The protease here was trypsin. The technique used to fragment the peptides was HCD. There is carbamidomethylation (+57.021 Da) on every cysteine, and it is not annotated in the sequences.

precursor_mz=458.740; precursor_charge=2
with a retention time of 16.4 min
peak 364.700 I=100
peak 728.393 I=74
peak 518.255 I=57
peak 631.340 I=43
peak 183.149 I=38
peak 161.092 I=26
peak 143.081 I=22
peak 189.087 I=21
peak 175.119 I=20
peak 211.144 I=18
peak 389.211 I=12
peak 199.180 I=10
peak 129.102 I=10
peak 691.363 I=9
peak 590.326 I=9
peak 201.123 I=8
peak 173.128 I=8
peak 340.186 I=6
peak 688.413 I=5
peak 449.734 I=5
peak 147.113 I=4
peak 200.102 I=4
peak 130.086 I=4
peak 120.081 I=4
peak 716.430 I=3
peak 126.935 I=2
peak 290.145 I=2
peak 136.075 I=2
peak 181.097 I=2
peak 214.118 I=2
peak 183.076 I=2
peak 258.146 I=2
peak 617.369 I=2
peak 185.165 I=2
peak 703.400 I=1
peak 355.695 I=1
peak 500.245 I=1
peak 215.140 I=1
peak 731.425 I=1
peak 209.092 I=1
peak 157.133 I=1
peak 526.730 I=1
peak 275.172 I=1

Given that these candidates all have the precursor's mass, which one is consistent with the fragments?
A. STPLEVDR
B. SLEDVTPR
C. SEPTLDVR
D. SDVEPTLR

(A)

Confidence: near certain, 99%
Assignments: 364.700 (y6++); 728.393 (y6); 518.255 (y4); 631.340 (y5); 183.149 (internal-PL-CO); 161.092 (a2); 189.087 (b2); 175.119 (y1); 211.144 (internal-PL); 389.211 (y3); 340.186 (internal-PLE); 449.734 (parent-H2O++); 290.145 (y2); 258.146 (a3); 355.695 (y6-H2O++); 500.245 (y4-H2O)